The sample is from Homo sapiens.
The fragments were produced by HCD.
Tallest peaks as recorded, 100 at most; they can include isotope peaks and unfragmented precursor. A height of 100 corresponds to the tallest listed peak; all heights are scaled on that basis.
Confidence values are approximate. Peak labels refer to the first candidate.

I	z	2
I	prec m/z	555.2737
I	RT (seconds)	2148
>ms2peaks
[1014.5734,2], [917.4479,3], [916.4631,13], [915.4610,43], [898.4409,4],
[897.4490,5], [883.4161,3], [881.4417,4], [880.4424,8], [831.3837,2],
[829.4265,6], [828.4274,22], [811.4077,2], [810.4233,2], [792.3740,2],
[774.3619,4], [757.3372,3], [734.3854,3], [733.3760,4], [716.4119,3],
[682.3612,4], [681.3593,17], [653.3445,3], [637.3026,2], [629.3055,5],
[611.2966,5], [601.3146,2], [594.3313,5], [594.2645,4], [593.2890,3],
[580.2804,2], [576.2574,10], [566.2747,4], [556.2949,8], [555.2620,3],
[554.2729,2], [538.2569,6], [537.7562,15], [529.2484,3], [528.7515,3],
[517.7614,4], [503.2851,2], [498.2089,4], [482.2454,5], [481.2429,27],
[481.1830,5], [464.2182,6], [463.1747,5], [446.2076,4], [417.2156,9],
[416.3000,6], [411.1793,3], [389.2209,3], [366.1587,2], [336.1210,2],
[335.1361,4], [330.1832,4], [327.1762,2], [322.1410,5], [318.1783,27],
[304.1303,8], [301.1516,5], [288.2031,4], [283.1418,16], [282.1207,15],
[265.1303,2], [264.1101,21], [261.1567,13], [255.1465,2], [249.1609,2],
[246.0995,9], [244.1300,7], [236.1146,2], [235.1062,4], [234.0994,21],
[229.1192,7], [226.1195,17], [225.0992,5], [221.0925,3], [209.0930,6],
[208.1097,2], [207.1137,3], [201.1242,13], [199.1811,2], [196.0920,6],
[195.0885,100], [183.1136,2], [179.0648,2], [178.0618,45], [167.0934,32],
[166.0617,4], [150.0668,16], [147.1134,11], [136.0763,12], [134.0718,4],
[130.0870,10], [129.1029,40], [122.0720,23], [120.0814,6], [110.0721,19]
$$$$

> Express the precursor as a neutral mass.
Result 1108.533 Da; calc: (m/z − 1.00728) × 2.

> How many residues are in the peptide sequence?
Length: 10 residues.

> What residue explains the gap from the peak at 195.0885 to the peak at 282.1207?
The distance between the peaks is 87.0322, which fits the residue mass of serine (S), 87.0320.

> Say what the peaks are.
b2 = 195.0885 | y8 = 915.4610 | y1-H2O = 129.1029 | a2 = 167.0934 | y3 = 318.1783 | y4 = 481.2429 | y7 = 828.4274 | b3-H2O = 264.1101 | imm. H = 110.0721 | y6 = 681.3593 | b3 = 282.1207 | SL internal = 201.1242 | y2 = 261.1567 | y8 iso1 = 916.4631 | imm. Y = 136.0763 | y1 = 147.1134 | y1-NH3 = 130.0870 | SFS-H2O internal = 304.1303 | y2-NH3 = 244.1300 | b2 iso1 = 196.0920 | y7 iso1 = 829.4265 | imm. F = 120.0814 | y4-NH3 = 464.2182 | SFS internal = 322.1410 | b6-H2O = 611.2966 | y8-H2O = 897.4490 | y3-NH3 = 301.1516 | y5 = 594.3313 | y4 iso1 = 482.2454 | HS internal = 225.0992 | b6 = 629.3055 | y9-H2O++ = 517.7614 | y8-NH3 = 898.4409 | y6 iso1 = 682.3612 | b7-H2O = 774.3619 | b5-H2O = 498.2089 | YGN internal = 335.1361 | YG internal = 221.0925 | b4-H2O = 411.1793 | b8-H2O = 831.3837 | SL-H2O internal = 183.1136 | a6 = 601.3146 | y7-H2O = 810.4233 | y7-NH3 = 811.4077 | b7 = 792.3740

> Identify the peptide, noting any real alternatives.
GHSFSLYGNK - 99%